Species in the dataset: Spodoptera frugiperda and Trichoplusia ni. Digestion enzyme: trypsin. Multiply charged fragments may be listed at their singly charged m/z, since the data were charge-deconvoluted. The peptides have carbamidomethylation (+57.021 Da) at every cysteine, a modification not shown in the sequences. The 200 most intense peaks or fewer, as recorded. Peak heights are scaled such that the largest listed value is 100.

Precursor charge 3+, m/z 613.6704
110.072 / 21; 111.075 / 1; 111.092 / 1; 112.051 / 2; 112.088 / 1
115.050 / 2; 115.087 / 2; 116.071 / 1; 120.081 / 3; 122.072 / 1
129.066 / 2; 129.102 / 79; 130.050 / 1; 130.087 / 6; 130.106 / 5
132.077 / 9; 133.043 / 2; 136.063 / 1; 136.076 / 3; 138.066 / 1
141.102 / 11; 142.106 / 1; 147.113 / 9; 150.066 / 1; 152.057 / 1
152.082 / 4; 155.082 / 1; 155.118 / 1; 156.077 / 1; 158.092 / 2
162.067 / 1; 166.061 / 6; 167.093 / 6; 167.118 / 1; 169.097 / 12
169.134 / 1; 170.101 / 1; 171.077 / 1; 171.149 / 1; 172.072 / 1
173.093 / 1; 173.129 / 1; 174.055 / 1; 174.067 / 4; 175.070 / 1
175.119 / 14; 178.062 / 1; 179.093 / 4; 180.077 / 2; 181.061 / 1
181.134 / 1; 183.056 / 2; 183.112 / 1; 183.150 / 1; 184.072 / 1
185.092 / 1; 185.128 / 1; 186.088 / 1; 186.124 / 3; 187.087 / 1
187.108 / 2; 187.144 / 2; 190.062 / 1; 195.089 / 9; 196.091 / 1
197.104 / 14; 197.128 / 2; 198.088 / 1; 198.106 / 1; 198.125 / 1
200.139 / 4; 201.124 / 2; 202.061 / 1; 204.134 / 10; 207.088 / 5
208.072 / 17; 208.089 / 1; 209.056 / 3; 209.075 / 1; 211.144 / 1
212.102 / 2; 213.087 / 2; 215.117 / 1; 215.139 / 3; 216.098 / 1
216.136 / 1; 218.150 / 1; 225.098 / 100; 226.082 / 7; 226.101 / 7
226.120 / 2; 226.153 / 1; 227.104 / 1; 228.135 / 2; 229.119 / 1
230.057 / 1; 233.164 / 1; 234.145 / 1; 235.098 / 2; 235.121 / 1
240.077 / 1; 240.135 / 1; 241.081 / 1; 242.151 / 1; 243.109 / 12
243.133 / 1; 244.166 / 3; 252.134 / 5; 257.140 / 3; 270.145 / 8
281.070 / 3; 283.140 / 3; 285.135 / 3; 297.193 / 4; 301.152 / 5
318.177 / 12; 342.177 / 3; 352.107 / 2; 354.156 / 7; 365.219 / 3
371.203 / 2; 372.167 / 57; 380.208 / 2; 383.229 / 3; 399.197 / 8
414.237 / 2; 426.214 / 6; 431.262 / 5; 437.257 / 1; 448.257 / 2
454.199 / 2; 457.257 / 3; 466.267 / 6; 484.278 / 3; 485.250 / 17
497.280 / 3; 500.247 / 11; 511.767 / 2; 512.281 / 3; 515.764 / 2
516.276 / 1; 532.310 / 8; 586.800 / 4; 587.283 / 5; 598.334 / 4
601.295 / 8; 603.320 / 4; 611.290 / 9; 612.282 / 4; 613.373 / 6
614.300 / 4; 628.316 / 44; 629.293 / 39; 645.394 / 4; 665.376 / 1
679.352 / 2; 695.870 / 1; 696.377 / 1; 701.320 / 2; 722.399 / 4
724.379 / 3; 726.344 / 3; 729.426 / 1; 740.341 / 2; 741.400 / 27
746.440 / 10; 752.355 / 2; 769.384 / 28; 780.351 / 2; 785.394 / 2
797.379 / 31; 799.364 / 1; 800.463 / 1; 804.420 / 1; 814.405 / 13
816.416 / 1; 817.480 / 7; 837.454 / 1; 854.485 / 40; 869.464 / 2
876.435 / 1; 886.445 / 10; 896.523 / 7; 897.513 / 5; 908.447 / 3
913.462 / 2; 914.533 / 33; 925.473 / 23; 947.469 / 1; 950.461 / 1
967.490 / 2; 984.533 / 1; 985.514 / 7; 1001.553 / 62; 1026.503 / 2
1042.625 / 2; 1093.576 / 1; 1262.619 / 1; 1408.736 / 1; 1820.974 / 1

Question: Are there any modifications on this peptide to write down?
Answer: The answer is no.

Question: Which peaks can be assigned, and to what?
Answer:
- y1, 147.113
- y2, 204.134
- y3, 318.177
- y4, 431.262
- y4(2+), 216.136
- y5, 532.310
- y6, 645.394
- y7, 746.440
- y8, 817.480
- y9, 914.533
- y10, 1042.625
- b3, 371.203
- b4, 500.247
- b5, 629.293
- b6, 726.344
- b7, 797.379
- b7(2+), 399.197
- b8, 925.473
- b9(2+), 511.767
- b13, 1408.736
- y1-18, 129.102
- y1-17, 130.087
- y2-18, 186.124
- y2-17, 187.108
- y3-17, 301.152
- y4-17, 414.237
- y9-18, 896.523
- y9-17, 897.513
- b7-17, 780.351
- b8-17, 908.447
- b13-18(2+), 695.870
- a5, 601.295
- a7, 769.384
- int(PAT-18), 252.134
- int(PAT), 270.145
- int(PAK), 297.193
- int(PATL), 383.229
- int(PATLT), 484.278
- imm(R-17), 112.088
- y1-18+i, 130.106
- b13-18(2+)+i, 696.377

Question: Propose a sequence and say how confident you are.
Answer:
* RDVEEPAKPATLTINGK [0.99]

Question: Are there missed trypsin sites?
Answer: Uncut after R1; total 1.

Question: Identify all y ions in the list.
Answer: y1, y2, y3, y4, y5, y6, y7, y8, y9 and y10.